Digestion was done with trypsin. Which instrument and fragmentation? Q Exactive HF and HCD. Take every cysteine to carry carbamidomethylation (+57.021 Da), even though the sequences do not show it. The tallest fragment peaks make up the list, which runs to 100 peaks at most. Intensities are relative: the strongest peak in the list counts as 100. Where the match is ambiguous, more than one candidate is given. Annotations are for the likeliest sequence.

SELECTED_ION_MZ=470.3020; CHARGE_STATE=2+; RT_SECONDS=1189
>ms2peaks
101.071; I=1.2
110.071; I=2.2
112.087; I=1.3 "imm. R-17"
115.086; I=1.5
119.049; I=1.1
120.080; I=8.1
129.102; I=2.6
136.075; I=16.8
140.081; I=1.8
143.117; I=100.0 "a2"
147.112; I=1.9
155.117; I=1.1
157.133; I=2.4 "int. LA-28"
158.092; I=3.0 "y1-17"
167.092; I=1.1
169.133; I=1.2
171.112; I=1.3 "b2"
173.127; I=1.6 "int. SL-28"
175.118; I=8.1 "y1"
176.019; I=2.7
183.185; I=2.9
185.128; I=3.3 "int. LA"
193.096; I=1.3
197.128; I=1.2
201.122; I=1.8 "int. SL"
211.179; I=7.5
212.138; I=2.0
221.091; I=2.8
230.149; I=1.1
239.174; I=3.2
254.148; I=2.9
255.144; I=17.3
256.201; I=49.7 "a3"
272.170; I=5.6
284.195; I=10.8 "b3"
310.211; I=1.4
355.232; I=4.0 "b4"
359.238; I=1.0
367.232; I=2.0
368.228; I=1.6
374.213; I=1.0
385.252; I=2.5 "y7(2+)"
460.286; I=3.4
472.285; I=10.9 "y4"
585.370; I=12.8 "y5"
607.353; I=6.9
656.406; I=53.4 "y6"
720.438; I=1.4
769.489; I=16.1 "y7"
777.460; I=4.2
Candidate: GLLALPSLR (fairly confident, 95%)
Modified residues: none; Precursor error: -2.0 ppm; Matched intensity: 71%; Bonds covered: 5 of 8; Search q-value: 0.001; Measured neutral mass: 938.589 Da